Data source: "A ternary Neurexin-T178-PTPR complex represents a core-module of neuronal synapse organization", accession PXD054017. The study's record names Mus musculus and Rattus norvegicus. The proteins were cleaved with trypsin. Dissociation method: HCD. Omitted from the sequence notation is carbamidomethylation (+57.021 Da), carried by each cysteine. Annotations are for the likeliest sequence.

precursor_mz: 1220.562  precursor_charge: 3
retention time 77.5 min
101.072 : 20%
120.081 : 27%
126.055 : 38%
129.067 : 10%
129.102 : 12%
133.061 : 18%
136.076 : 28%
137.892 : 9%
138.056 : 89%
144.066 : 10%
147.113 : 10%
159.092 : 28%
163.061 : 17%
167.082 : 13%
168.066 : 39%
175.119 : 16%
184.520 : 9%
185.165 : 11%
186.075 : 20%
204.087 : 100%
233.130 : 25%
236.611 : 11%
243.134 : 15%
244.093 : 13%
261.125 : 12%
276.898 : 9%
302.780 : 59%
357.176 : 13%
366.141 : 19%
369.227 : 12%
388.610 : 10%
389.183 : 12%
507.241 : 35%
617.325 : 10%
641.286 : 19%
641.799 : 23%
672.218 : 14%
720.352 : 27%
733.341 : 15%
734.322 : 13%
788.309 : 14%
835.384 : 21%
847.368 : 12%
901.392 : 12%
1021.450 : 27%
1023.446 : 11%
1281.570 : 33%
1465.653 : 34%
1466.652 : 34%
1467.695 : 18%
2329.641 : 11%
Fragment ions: {"147.11": "y1", "507.24": "y5", "720.35": "y7", "835.38": "y8", "1021.45": "y9", "1281.57": "y11", "641.29": "y11++", "1465.65": "y13", "733.34": "y13++", "788.31": "b8", "901.39": "b9", "129.10": "y1-H2O", "672.22": "b7-NH3", "357.18": "int. QEV", "101.07": "imm. Q", "120.08": "imm. F", "136.08": "imm. Y", "159.09": "imm. W", "1466.65": "y13 isotope"}
Peptide: GSGDDQEVLFDQILMGQVDFPSPYWDNVSDSAK (high)
PTMs: none | Elemental formula: C161H235N39O57S | Cleavages seen: 9 of 32 | Order not shown by the fragments: G1-V8, F10-F20, P21-S22, P23-Y24, N27-V28, S29-A32